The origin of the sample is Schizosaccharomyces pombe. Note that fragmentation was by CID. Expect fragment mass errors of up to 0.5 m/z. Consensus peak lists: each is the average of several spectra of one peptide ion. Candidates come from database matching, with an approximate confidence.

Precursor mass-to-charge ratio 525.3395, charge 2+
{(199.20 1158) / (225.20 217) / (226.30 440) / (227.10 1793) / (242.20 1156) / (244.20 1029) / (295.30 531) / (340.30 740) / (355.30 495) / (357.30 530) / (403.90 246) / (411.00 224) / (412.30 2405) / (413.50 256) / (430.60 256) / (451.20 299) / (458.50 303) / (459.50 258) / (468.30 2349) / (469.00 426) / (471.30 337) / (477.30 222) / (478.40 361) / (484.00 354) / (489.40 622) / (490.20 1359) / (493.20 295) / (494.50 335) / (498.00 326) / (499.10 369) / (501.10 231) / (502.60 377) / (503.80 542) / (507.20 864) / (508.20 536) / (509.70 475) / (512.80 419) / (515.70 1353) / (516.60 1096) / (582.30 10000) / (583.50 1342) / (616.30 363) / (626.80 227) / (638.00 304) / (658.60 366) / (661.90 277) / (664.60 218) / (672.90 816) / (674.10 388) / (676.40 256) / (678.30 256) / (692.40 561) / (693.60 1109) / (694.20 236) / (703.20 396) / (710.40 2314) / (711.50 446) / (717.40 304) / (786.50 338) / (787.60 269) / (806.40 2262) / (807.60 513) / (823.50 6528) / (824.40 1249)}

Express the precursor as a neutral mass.
Neutral mass = 2 × (m/z − 1.00728) = 1048.664 Da.

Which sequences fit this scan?
LLLQPQLPK
Estimated confidence: 99%

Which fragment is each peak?
a2 = 199.20, b2 = 227.10, y2 = 244.20, y3 = 357.30, y7++ = 412.30, b4-NH3 = 451.20, b4 = 468.30, y5 = 582.30, b6-NH3 = 676.40, b6 = 693.60, y6 = 710.40, y6 isotope = 711.50, b7 or y7-NH3 = 806.40, y7 = 823.50, y7 isotope = 824.40